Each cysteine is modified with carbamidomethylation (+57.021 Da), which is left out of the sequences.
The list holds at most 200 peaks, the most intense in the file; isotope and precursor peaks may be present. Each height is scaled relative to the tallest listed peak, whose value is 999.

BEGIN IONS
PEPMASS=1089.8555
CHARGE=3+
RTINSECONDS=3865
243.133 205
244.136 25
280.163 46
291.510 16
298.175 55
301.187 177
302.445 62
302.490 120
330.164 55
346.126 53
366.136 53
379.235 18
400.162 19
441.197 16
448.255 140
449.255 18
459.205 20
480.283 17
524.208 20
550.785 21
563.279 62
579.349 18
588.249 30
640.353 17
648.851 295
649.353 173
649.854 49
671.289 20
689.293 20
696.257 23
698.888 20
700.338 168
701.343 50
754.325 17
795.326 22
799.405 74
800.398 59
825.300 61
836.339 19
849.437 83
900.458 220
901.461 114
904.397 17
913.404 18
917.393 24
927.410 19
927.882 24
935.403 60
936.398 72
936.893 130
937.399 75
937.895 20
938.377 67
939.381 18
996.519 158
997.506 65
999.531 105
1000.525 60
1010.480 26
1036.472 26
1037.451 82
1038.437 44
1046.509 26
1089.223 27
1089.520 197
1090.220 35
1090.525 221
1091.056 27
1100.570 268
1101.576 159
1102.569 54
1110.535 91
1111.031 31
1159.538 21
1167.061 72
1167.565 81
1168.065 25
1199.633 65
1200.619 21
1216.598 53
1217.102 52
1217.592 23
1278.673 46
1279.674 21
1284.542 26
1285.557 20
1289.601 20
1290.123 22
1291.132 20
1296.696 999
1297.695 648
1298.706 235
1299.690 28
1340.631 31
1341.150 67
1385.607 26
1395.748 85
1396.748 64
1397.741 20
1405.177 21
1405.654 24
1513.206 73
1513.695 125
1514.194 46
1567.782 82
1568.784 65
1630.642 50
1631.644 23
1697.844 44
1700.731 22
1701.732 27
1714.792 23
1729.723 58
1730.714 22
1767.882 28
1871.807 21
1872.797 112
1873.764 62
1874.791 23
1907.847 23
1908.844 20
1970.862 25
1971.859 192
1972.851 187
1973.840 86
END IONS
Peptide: LESEETM[Oxidation]VLEAHDAQ[Deamidated]GDVPVTVTVHDFPGK - probable, 95%
Modifications: oxidation on M7 and deamidation on Q15
Theoretical neutral mass: 3266.5289 Da
Precursor mass error: +4.8 ppm
Source protein: Complement C3 (C3, P01024)
Protein positions: 36-65
Organism: Homo sapiens
Measured neutral mass: 3266.545 Da
Stretches of unproven order: L1-E2, E10-A11, A14-Q15, G16-D17, P28-K30
Explained peaks:
ion	m/z
y12	1296.696
y12 iso1	1297.695
y12²⁺	648.851
y10	1100.570
y12 iso2	1298.706
y8	900.458
b2	243.133
b18	1971.859
b18 iso1	1972.851
y3	301.187
y12²⁺ iso1	649.353
y6	700.338
y10 iso1	1101.576
y4	448.255
b17²⁺	936.893
y28²⁺ iso1	1513.695
y8 iso1	901.461
b17	1872.797
y9	999.531
y21²⁺	1110.535
b18 iso2	1973.840
y13	1395.748
y15	1567.782
y22²⁺ iso1	1167.565
b17²⁺ iso1	937.399
y7	799.405
y28²⁺	1513.206
y22²⁺	1167.061
y15 iso1	1568.784
y11	1199.633
y13 iso1	1396.748
y5	563.279
b8	935.403
b3	330.164
int PVT	298.175
int ESE	346.126
y23²⁺	1216.598
y23²⁺ iso1	1217.102
y6 iso1	701.343
y12²⁺ iso2	649.854
y12-H2O	1278.673
y28²⁺ iso2	1514.194
int PVT-H2O	280.163
y21²⁺ iso1	1111.031
y25²⁺	1340.631
b5	588.249
y17	1767.882
b15 iso1	1701.732
y19²⁺	1010.480
b12	1385.607
y22²⁺ iso2	1168.065
b2 iso1	244.136
b8-H2O	917.393
b17-H2O²⁺	927.882
b18-CH4SO	1907.847
y24²⁺	1290.123
b15	1700.731
y12-H2O iso1	1279.674
y26²⁺	1405.177
b10-H2O	1159.538
y10²⁺	550.785
y13 iso2	1397.741
b18-CH4SO iso1	1908.844
b17²⁺ iso2	937.895
b6	689.293
b6-H2O	671.289
b4	459.205
int HDF	400.162
b7	836.339
y4 iso1	449.255
b4-H2O	441.197

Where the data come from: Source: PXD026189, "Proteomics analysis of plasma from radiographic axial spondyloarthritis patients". Sample: Homo sapiens. The sample: material: depleted plasma; treatment: adalimumab; clinical group: axial spondyloarthritis, non-responder. For digestion, trypsin was used. Measurements were performed with Q Exactive HF as the instrument.